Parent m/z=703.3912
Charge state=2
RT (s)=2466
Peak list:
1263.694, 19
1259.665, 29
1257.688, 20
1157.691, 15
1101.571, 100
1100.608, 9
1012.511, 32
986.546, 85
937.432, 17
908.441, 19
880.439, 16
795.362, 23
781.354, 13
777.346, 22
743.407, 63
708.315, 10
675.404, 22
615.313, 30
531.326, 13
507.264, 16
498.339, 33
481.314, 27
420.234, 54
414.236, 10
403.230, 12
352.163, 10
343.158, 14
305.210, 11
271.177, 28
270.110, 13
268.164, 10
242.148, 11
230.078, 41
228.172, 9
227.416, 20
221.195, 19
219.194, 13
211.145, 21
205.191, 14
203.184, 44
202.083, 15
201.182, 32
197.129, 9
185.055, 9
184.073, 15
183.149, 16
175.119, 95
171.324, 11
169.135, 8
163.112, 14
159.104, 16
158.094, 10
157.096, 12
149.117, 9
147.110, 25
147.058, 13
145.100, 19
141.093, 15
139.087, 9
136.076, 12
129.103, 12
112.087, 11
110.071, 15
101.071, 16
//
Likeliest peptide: [+304.2054]-DGGC[+71.0371]SLPILR
Probability: 0.70
Precursor neutral mass: 1404.768 Da
Marked peaks:
175.12: y1
986.55: y9
420.23: b1
498.34: y4
271.18: y2-NH3
481.31: y4-NH3
795.36: b5
777.35: b5-H2O
908.44: b6
112.09: imm(R-NH3)
305.21: tag ion
158.09: y1-NH3

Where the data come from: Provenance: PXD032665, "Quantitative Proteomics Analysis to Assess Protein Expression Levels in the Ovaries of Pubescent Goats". Organism: Capra hircus. Recorded for this sample: strain: Anhui white goat; material: ovary; itraq mix: prepubertal and pubertal ovaries. For digestion, trypsin was used. Mass spectrometer: Q Exactive HF.